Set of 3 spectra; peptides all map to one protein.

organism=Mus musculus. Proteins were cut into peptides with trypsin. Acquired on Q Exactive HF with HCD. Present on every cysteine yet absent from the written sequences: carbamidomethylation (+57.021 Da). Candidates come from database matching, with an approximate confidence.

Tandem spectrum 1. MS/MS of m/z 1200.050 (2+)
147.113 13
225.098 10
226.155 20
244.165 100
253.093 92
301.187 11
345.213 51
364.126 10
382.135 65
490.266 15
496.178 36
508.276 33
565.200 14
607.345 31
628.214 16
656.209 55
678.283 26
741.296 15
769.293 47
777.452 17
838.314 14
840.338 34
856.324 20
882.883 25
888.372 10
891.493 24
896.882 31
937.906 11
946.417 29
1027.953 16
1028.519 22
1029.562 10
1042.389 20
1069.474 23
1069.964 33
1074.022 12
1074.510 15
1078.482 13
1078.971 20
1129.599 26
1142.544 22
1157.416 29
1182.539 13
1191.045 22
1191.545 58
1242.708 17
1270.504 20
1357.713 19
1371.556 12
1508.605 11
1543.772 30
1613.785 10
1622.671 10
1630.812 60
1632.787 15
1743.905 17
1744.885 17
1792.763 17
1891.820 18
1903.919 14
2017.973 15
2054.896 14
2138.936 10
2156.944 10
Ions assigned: y1 (147.113); a2 (225.098); y2-H2O (226.155); y2 (244.165); b2 (253.093); y3 (345.213); b3-H2O (364.126); b3 (382.135); y4-H2O (490.266); b4 (496.178); y4 (508.276); y5 (607.345); a5 (628.214); b5 (656.209); a6 (741.296); b6 (769.293); y7 (777.452); b7-H2O (838.314); b15++ (840.338); b7 (856.324); b16-NH3++ (888.372); y8 (891.493); b16++ (896.882); b17-NH3++ (937.906); b17++ (946.417); b18++ (1027.953); b9 (1042.389); b19-H2O++ (1069.474); b19-NH3++ (1069.964); b19++ (1078.482); y10 (1129.599); y20++ (1142.544); b10 (1157.416); prec-H2O++ (1191.045); prec-NH3++ (1191.545); b11 (1270.504); y12 (1357.713); b12 (1371.556); b13 (1508.605); y14 (1543.772); y15-NH3 (1613.785); y15 (1630.812); y16 (1743.905); b16 (1792.763); b17 (1891.820); y17 (1903.919); y18 (2017.973); b18 (2054.896)
Rank 1: DHENCISGEDITHNGIVYTPK
Posterior probability: 99%

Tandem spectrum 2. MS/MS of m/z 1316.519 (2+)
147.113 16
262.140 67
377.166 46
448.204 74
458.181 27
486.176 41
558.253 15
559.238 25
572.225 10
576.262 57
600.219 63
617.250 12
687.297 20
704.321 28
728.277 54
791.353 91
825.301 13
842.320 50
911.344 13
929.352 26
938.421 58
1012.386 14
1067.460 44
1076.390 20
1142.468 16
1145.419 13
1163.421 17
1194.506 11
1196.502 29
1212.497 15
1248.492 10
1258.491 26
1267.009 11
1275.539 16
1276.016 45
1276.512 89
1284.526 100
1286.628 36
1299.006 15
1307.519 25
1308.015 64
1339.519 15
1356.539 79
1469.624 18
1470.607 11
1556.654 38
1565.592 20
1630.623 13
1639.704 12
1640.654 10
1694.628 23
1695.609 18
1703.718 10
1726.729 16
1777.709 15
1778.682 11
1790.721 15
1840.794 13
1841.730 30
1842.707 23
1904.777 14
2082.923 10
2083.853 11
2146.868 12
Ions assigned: y1 (147.113); y2 (262.140); y3 (377.166); y4 (448.204); a4 (458.181); b4 (486.176); y5-H2O (558.253); y5-NH3 (559.238); a5 (572.225); y5 (576.262); b5 (600.219); y6-NH3 (687.297); y6 (704.321); b6 (728.277); y7 (791.353); b7-NH3 (825.301); b7 (842.320); b8-H2O (911.344); b8 (929.352); y8 (938.421); b9-CH4SO (1012.386); y9 (1067.460); b9 (1076.390); y19++ (1142.468); b10-H2O (1145.419); b10 (1163.421); y10 (1196.502); b11-H2O (1258.491); b11 (1276.512); prec-CH4SO++ (1284.526); prec-H2O++ (1307.519); prec-NH3++ (1308.015); y11-NH3 (1339.519); y11 (1356.539); y12 (1469.624); y13 (1556.654); b13 (1565.592); b14-CH4SO (1630.623); b14 (1694.628); y15-CH4SO (1726.729); y15 (1790.721); y16 (1904.777); y18 (2146.868)
Rank 1: STCHNQNSM(+15.99)SICEEFSQQADDK
Posterior probability: 99%

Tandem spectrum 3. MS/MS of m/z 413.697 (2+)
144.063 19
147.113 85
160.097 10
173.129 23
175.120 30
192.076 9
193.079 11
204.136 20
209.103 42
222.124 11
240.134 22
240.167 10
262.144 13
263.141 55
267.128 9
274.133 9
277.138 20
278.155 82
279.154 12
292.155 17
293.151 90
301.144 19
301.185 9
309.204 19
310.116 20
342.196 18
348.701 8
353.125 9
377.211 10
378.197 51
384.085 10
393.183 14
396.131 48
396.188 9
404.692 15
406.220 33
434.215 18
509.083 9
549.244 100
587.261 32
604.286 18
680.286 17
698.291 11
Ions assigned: y1 (147.113); b2-H2O (222.124); b2 (240.134); y2 (278.155); internal GHD (310.116); y3 (393.183); prec-H2O++ (404.692); a4 (406.220); b4 (434.215); b5 (549.244); y5 (587.261); b6 (680.286)
Rank 1: (-17.03)-QKGHDMK
Posterior probability: 90%

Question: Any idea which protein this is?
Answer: Pregnancy zone protein (Pzp, Q61838).

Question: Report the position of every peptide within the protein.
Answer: STCHNQNSMSICEEFSQQADDK (275-296), QKGHDMK (312-318), DHENCISGEDITHNGIVYTPK (638-658).

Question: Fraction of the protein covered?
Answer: Sequence coverage: 50/1495 residues, 3%.